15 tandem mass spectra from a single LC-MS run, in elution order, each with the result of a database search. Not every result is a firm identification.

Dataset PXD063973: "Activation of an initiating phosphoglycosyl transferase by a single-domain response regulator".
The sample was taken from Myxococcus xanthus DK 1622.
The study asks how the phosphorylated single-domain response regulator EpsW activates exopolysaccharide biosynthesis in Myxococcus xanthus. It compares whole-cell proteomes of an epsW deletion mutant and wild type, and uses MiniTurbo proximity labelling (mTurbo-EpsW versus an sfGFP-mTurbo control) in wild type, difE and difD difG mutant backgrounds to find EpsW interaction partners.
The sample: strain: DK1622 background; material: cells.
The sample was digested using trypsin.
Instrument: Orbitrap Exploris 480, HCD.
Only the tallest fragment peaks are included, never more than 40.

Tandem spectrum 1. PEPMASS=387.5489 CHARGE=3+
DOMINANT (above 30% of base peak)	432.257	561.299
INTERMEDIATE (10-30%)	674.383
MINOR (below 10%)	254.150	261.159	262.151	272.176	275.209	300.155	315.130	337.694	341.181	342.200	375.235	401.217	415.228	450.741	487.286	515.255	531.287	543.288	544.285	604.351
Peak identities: 261.159 -> b_2; 275.209 -> y_2; 415.228 -> y_7²⁺; 450.741 -> y_8²⁺; 487.286 -> y_4
Putative peptide: FLADQVPDKK [0.80]

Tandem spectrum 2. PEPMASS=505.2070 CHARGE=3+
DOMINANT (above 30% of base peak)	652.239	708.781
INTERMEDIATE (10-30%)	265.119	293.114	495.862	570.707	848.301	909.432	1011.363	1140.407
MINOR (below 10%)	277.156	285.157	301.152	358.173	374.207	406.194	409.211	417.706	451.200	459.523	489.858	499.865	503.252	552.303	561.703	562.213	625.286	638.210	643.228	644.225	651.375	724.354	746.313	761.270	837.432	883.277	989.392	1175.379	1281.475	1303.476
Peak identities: no ion series assigned
Putative peptide: no confident match

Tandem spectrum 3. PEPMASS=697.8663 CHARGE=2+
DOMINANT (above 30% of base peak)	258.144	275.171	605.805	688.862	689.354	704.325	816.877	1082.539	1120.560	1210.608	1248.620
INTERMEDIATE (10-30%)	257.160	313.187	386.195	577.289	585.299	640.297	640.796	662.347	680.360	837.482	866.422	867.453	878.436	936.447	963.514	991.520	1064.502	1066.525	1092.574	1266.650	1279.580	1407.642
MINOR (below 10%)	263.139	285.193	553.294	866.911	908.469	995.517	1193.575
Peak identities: no ion series assigned
Putative peptide: no reliable match

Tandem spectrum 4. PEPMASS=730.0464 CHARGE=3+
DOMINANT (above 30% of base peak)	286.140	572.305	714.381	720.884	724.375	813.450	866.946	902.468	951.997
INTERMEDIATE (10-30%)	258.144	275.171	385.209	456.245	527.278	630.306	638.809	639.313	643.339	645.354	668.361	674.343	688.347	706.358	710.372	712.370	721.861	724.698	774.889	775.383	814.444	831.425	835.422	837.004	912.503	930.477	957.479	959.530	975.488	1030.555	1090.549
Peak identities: 258.144 -> a_3; 275.171 -> y_2; 286.140 -> b_3; 385.209 -> b_4; 456.245 -> b_5; 527.278 -> b_6; 572.305 -> y_5; 630.306 -> b_13-NH3²⁺; 638.809 -> b_13²⁺; 639.313 -> b_13²⁺ 13C; 643.339 -> y_6; 688.347 -> b_14²⁺; 710.372 -> y_14²⁺; 714.381 -> y_7; 724.375 -> parent-NH3³⁺; 774.889 -> y_15²⁺; 813.450 -> y_8; 831.425 -> y_16²⁺; 866.946 -> y_17²⁺; 902.468 -> y_18²⁺; 912.503 -> y_9; 951.997 -> y_19²⁺; 957.479 -> b_20²⁺
Putative peptide: ADVVAALEGGEKNVVAAPAEQK + a sodium ion in place of a proton (+21.982 Da) (site open) [0.90]
Organism: Myxococcus xanthus

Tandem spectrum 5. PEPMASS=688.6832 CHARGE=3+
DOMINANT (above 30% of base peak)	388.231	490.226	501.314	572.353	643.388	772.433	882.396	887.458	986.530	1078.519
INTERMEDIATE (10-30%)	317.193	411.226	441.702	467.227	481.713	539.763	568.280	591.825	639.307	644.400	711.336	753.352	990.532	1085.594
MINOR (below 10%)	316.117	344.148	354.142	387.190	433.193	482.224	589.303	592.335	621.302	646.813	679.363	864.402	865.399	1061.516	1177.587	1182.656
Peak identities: 316.117 -> DEA internal; 317.193 -> y_3; 344.148 -> VDE internal; 354.142 -> b_3; 388.231 -> y_4; 411.226 -> PVVD internal; 433.193 -> b_8-NH3²⁺; 441.702 -> b_8²⁺; 467.227 -> b_4; 481.713 -> b_9-NH3²⁺; 490.226 -> b_9²⁺; 501.314 -> y_5; 539.763 -> b_10²⁺; 568.280 -> b_5; 572.353 -> y_6; 589.303 -> b_11²⁺; 591.825 -> y_12²⁺; 621.302 -> b_6-H2O; 639.307 -> b_6; 643.388 -> y_7; 646.813 -> b_12²⁺; 711.336 -> b_13²⁺; 753.352 -> b_7; 772.433 -> y_8; 882.396 -> b_8; 887.458 -> y_9; 986.530 -> y_10; 1078.519 -> b_10; 1085.594 -> y_11; 1177.587 -> b_11; 1182.656 -> y_12
Putative peptide: DTHLTANEPVVDEAALAAAR [0.99]
Backbone bonds with an ion: 15 of 19
Organism: Myxococcus xanthus
Cleavage: one end was not made by the enzyme

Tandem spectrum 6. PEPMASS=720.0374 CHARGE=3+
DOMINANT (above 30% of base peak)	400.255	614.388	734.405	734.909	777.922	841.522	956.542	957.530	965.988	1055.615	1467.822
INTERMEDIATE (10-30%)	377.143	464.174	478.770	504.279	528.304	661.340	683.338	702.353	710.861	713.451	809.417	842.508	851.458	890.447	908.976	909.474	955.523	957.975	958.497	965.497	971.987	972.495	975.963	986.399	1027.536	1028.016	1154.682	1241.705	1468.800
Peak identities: 464.174 -> NDFS internal; 478.770 -> y_8²⁺; 528.304 -> y_9²⁺; 614.388 -> y_5; 713.451 -> y_6; 734.405 -> y_13²⁺; 734.909 -> y_13²⁺ 13C; 777.922 -> y_14²⁺; 841.522 -> y_7; 851.458 -> y_15²⁺; 908.976 -> y_16²⁺; 909.474 -> y_16²⁺ 13C; 956.542 -> y_8; 965.988 -> y_17²⁺; 1055.615 -> y_9; 1154.682 -> y_10; 1241.705 -> y_11; 1467.822 -> y_13
Putative peptide: NLNDFSPESVVN[+0.9840]QVPELKK [0.90]; alternatively NLNDFSPESVVNQ[+0.9840]VPELKK [0.05]
These differ only in where the modification sits.
Backbone bonds with an ion: 12 of 18
Organism: Myxococcus xanthus

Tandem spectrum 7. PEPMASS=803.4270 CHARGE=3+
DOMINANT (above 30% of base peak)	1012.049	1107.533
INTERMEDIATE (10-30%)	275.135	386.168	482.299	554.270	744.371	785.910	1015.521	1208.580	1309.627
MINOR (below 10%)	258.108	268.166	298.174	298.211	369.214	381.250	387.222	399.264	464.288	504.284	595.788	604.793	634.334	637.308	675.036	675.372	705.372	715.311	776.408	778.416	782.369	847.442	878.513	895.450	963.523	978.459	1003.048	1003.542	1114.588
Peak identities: 258.108 -> b_3; 369.214 -> GTLP internal; 386.168 -> b_4; 744.371 -> y_6; 782.369 -> b_8; 963.523 -> y_18²⁺; 1003.048 -> y_19-H2O²⁺; 1003.542 -> y_19-NH3²⁺; 1012.049 -> y_19²⁺; 1015.521 -> y_9; 1114.588 -> y_10
Putative peptide: AEGQPPTTQVATLVGTLPYHEAK [0.90]
Backbone bonds with an ion: 7 of 22
Organism: Myxococcus xanthus

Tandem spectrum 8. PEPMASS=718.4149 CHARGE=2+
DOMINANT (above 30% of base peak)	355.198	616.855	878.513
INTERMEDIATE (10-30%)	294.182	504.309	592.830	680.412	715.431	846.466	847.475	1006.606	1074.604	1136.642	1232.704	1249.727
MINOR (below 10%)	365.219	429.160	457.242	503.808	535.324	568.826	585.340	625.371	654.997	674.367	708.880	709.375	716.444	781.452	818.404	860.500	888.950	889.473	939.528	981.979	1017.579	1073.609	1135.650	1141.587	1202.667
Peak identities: 457.242 -> b_5; 568.826 -> b_12²⁺; 616.855 -> b_13-NH3²⁺; 625.371 -> b_13²⁺; 680.412 -> b_7-H2O; 1136.642 -> b_12; 1232.704 -> b_13-NH3; 1249.727 -> b_13
Putative peptide: SALNALKGPLGNLPA [0.35]

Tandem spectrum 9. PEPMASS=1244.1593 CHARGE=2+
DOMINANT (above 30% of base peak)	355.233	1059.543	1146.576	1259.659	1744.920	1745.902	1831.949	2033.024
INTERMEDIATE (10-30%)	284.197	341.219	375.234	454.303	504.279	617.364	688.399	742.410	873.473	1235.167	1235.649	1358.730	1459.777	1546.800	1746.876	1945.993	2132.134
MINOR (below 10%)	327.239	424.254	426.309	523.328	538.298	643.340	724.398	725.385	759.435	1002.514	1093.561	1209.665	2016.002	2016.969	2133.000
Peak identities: 284.197 -> b_3; 327.239 -> a_4; 355.233 -> b_4; 375.234 -> y_3; 426.309 -> a_5; 454.303 -> b_5; 504.279 -> y_4; 523.328 -> b_6-H2O; 617.364 -> y_5; 688.399 -> y_6; 724.398 -> b_8-H2O; 725.385 -> b_8-NH3; 742.410 -> b_8; 759.435 -> y_7; 873.473 -> y_8; 1002.514 -> y_9; 1059.543 -> y_10; 1093.561 -> y_22-NH3²⁺; 1146.576 -> y_11; 1209.665 -> b_13-H2O; 1259.659 -> y_12; 1358.730 -> y_13; 1459.777 -> y_14; 1546.800 -> y_15; 1744.920 -> y_17; 1831.949 -> y_18; 1945.993 -> y_19; 2016.002 -> y_20-NH3; 2033.024 -> y_20
Putative peptide: VAIAVSNSPTSTVLSGENAALESIR with an M+1 precursor [0.99]
Backbone bonds with an ion: 19 of 24
Organism: Myxococcus xanthus

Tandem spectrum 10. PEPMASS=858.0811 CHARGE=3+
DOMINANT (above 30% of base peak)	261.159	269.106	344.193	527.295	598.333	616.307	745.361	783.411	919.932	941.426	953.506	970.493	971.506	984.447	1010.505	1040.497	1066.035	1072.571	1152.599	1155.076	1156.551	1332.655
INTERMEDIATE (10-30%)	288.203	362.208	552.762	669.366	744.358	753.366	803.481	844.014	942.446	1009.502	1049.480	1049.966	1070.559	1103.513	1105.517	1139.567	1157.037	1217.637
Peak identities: 261.159 -> b_2; 362.208 -> b_3; 616.307 -> y_6; 753.366 -> y_7; 919.932 -> y_17²⁺; 941.426 -> y_9; 984.447 -> y_18²⁺; 1040.497 -> y_10; 1105.517 -> y_20²⁺; 1139.567 -> y_11
Putative peptide: IFTLEEPC[+57.0215]EAELVVGMHPDGATR with an M+1 precursor [0.90]
Backbone bonds with an ion: 9 of 22
Organism: Myxococcus xanthus

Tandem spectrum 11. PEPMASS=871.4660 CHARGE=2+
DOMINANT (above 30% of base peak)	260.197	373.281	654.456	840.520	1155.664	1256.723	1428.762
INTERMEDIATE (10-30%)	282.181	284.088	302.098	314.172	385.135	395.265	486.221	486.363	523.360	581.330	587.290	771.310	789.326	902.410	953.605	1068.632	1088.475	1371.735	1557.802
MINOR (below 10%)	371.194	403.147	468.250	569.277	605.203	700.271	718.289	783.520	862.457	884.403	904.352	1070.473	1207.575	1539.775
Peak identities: 260.197 -> y_2; 282.181 -> PAI internal; 284.088 -> EGD-H2O internal; 302.098 -> EGD internal; 314.172 -> b_3; 371.194 -> b_4; 373.281 -> y_3; 395.265 -> PAIL internal; 403.147 -> EGDT internal; 486.221 -> b_5; 486.363 -> y_4; 523.360 -> PAILK internal; 654.456 -> y_6; 771.310 -> b_8-H2O; 789.326 -> b_8; 840.520 -> y_8; 862.457 -> parent-H2O²⁺; 884.403 -> b_9-H2O; 902.410 -> b_9; 953.605 -> y_9; 1068.632 -> y_10; 1070.473 -> b_11-H2O; 1088.475 -> b_11; 1155.664 -> y_11; 1256.723 -> y_12; 1371.735 -> y_13; 1428.762 -> y_14; 1557.802 -> y_15
Putative peptide: ALEGDTSDIGEPAILKL [0.99]
Backbone bonds with an ion: 12 of 16
Cleavage: one end was not made by the enzyme

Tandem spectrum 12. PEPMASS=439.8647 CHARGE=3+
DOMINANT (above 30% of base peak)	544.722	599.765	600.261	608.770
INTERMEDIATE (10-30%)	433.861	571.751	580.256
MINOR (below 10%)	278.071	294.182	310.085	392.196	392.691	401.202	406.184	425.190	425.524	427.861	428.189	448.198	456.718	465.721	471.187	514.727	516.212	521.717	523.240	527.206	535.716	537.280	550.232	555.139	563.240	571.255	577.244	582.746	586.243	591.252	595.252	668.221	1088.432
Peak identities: 294.182 -> y_2; 406.184 -> y_10³⁺; 433.861 -> parent-H2O³⁺; 456.718 -> y_7-H2O²⁺; 465.721 -> y_7²⁺; 514.727 -> y_8-NH3²⁺; 523.240 -> y_8²⁺; 537.280 -> y_4; 555.139 -> b_5; 571.255 -> y_9-H2O²⁺; 571.751 -> y_9-NH3²⁺; 580.256 -> y_9²⁺; 599.765 -> y_10-H2O²⁺; 600.261 -> y_10-NH3²⁺; 608.770 -> y_10²⁺; 668.221 -> b_6
Putative peptide: TGNDELLGWFK and a calcium ion in place of two protons (+37.947 Da), position not fixed by the fragments [0.90]
Organism: Myxococcus xanthus

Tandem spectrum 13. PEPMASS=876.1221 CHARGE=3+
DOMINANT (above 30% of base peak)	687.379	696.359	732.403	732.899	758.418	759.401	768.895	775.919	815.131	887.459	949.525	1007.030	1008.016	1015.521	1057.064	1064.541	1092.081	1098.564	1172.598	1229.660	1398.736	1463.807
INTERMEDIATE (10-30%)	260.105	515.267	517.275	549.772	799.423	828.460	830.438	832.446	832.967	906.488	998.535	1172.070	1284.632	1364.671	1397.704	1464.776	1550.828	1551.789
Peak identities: 515.267 -> b_5; 696.359 -> y_5; 732.403 -> y_12²⁺; 732.899 -> y_12²⁺ 13C; 775.919 -> y_13²⁺; 832.446 -> y_14²⁺; 949.525 -> y_16²⁺; 1007.030 -> y_17²⁺; 1092.081 -> y_19²⁺; 1098.564 -> b_20²⁺; 1172.070 -> y_20²⁺; 1463.807 -> y_12; 1550.828 -> y_13
Putative peptide: ALVC[+57.0215]AVDSFISPETLTLLHQQQR [0.45]; alternatively ALVC[+57.0215]AVDSFLSPETLTLLHQQQR [0.45]
These differ only by I and L, which have the same mass.
Likely co-fragmented peptide: RVEESVVNQGWITLQEAGINLDR, 3+, precursor 876.12. Ions: 517.275 -> y_4; 687.379 -> y_6; 758.418 -> y_7; 887.459 -> y_8; 1015.521 -> y_9; 1229.660 -> y_11; 1284.632 -> b_11

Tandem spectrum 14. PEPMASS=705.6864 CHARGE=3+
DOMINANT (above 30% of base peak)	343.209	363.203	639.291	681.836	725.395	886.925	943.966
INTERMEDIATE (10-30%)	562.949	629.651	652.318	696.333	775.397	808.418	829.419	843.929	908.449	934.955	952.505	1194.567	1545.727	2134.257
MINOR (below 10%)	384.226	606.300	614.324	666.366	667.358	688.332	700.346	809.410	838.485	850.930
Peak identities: 343.209 -> y_3; 363.203 -> y_7²⁺; 629.651 -> y_18³⁺; 725.395 -> y_7; 808.418 -> y_15²⁺; 838.485 -> y_8; 843.929 -> y_16²⁺; 908.449 -> y_17²⁺; 934.955 -> y_18-H2O²⁺; 943.966 -> y_18²⁺
Putative peptide: DIAEANAELLAQLPGIDPAR with a potassium ion in place of a proton (+37.956 Da); the site is not settled [0.40]

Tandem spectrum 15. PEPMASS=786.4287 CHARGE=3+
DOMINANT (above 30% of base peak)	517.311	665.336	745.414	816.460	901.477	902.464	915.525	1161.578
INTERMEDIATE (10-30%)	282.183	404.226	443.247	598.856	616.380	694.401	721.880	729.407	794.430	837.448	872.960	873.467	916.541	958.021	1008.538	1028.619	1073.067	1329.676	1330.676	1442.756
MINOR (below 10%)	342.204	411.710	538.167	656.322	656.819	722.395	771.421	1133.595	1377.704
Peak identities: 282.183 -> PAL internal; 342.204 -> b_3; 404.226 -> y_4; 443.247 -> b_4; 517.311 -> y_5; 598.856 -> y_12²⁺; 616.380 -> y_6; 745.414 -> y_7; 771.421 -> b_8; 816.460 -> y_8; 837.448 -> y_17²⁺; 872.960 -> y_18²⁺; 873.467 -> y_18²⁺ 13C; 901.477 -> y_19²⁺; 915.525 -> y_9; 958.021 -> y_20²⁺; 1008.538 -> y_21²⁺; 1028.619 -> y_10; 1073.067 -> y_22²⁺; 1161.578 -> b_12; 1329.676 -> b_14; 1330.676 -> b_14 13C; 1442.756 -> b_15
Putative peptide: VLETLGASEAPAPALVAEVLAASR with a sodium ion in place of a proton (+21.982 Da); the site is not settled [0.90]
Organism: Myxococcus xanthus